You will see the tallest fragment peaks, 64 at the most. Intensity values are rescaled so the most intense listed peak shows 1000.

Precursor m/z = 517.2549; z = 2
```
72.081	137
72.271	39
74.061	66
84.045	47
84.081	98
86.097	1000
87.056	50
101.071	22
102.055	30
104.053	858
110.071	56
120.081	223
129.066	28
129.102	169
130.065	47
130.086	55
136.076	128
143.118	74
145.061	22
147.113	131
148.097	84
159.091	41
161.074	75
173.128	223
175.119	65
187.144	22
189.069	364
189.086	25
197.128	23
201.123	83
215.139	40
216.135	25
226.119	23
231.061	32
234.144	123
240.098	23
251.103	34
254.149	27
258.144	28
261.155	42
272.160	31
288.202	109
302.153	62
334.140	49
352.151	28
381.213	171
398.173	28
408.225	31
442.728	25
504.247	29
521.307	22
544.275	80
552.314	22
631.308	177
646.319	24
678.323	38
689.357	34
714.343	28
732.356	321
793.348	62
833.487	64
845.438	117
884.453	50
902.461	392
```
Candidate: MGLTSYFSK - 99%
Modifications: none
Calculated monoisotopic mass: 1032.4950 Da
Precursor mass error: +0.2 ppm
Share of listed intensity explained: 76%
Bond coverage: 8 of 8
Precursor neutral mass: 1032.495 Da
Residues whose order the peaks leave open: none
Annotated peaks:
mz,ion
86.10,L/I immonium
104.05,M immonium
902.46,y8+
189.07,b2+
732.36,y6+
120.08,F immonium
631.31,y5+
381.21,y3+
129.10,y1-H2O+
147.11,y1+
136.08,Y immonium
234.14,y2+
845.44,y7+
84.08,K-NH3 immonium
544.28,y4+
161.07,a2+
74.06,T immonium
302.15,b3+
130.09,y1-NH3+
884.45,y8-H2O+
334.14,int(TSY-H2O)
215.14,int(LT)
251.10,int(SY)
272.16,int(GLT)
714.34,y6-H2O+
352.15,int(TSY)
398.17,int(SYF)
254.15,int(GLT-H2O)
216.14,y2-H2O+
442.73,y8-H2O++
189.09,int(TS)
197.13,int(LT-H2O)
187.14,int(LT-CO)

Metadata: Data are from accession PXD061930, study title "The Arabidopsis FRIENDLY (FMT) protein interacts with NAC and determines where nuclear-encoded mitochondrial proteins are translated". Organism of origin: Arabidopsis thaliana. The peptides come from proteins digested with trypsin. Source instrument: Q Exactive Plus.